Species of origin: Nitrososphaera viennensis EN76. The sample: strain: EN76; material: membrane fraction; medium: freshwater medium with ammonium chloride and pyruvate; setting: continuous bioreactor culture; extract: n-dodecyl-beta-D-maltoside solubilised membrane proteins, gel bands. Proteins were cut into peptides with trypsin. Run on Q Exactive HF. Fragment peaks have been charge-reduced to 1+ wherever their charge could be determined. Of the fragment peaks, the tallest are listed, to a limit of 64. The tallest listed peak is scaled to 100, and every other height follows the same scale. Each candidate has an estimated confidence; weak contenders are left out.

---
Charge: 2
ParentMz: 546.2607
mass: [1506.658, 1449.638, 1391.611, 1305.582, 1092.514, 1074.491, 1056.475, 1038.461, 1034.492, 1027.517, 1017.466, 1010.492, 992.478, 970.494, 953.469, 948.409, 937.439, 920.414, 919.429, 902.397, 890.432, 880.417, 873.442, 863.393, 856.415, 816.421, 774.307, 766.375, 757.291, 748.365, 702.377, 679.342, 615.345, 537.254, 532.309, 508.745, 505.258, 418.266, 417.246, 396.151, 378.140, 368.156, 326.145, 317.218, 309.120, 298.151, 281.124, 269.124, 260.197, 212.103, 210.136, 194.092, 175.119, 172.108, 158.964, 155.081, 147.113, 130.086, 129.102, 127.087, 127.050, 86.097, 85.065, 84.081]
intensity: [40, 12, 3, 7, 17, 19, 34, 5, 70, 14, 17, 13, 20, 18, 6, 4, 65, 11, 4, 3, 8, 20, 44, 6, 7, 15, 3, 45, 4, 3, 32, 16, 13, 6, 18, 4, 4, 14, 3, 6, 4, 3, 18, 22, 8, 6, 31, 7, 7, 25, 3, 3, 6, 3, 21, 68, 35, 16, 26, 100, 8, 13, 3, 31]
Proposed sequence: GPGNSM(ox)NTGLK, almost certain, 99%
Ion assignments:
ion	m/z
immonium K-NH3	84.081
immonium L/I	86.097
a2	127.087
y1-H2O	129.102
y1-NH3	130.086
y1	147.113
b2	155.081
b3-H2O	194.092
b3	212.103
y2	260.197
int(PGN)	269.124
a4	298.151
b4-NH3	309.120
y3	317.218
b4	326.145
b5-NH3	396.151
y4	418.266
y10-H2O(2+)	508.745
y5	532.309
precursor-H2O(2+)	537.254
y6-CH4SO	615.345
y6	679.342
y7-CH4SO	702.377
y7-H2O	748.365
b8-H2O	757.291
y7	766.375
y8-CH4SO	816.421
y8-NH3	863.393
y9-CH4SO	873.442
y8	880.417
y9-H2O	919.429
y9-NH3	920.414
y9	937.439
y10-CH4SO	970.494
y10-NH3	1017.466
y10	1034.492